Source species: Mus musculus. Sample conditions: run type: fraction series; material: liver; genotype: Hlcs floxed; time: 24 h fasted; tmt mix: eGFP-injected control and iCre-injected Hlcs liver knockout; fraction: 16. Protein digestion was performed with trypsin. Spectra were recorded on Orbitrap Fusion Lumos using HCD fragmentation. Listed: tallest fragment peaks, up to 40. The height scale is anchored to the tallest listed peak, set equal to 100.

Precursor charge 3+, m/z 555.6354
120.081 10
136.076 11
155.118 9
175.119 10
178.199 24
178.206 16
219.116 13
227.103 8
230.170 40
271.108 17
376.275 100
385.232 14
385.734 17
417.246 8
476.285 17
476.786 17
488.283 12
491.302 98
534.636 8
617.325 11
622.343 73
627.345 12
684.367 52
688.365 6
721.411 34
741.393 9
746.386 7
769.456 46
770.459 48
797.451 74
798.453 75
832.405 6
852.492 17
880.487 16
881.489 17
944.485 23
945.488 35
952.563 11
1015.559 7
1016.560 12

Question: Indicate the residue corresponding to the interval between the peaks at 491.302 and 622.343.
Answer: Peak-to-peak difference 131.041; matches methionine (M), residue mass 131.040.

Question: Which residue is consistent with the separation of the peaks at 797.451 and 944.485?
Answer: With a residue mass of 147.035, methionine (M) with oxidation matches the gap of 147.034.

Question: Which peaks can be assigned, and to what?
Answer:
ion	m/z
y1 +K[TMT6plex]	376.28
y2 +D	491.30
y3 +M	622.34
y4 +V	721.41
b5	627.35
b6 +G	684.37
b7 +L	797.45
b8 +M[Oxidation]	944.49
b8-CH4SO	880.49
a7	769.46
tag ion	230.17
b7 isotope	798.45
b8-CH4SO isotope	881.49

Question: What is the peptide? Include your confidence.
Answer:
1. LIRDEGLM[Oxidation]VMDK[TMT6plex], probability 0.99

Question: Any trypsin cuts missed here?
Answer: The chain stayed uncut after R3, which makes 1.

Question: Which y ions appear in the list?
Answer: y1, y2, y3 and y4.

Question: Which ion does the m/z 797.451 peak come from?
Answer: That's b7 at m/z 797.451, in other words the first 7 residues (LIRDEGL), charge 1+.